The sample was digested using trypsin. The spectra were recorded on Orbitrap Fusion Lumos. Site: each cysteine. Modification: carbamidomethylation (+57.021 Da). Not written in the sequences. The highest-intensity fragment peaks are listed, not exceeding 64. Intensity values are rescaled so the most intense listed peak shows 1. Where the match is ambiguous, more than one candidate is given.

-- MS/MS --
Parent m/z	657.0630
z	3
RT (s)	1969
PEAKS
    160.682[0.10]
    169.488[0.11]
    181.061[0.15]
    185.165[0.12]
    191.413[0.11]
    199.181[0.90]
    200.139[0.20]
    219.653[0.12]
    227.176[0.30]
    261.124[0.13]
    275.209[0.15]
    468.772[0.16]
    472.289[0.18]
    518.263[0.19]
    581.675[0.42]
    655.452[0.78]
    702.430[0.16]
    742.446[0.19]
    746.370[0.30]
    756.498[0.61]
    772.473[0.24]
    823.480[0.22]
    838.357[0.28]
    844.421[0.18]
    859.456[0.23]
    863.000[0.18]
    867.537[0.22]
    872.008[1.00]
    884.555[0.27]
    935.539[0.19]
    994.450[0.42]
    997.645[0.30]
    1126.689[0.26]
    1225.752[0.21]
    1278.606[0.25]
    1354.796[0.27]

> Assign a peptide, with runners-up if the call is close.
ILPYKEVEIQTPLGIKK - 0.99

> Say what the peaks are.
872.008 y15(2+)
199.181 a2
655.452 y6
756.498 y7
581.675 y15(3+)
227.176 b2
746.370 PYKEVE internal
997.645 y9
1354.796 y12
884.555 y8
1126.689 y10
867.537 y8-NH3
823.480 y14(2+)
1225.752 y11
518.263 PYKE internal
863.000 y15-H2O(2+)
275.209 y2
261.124 PY internal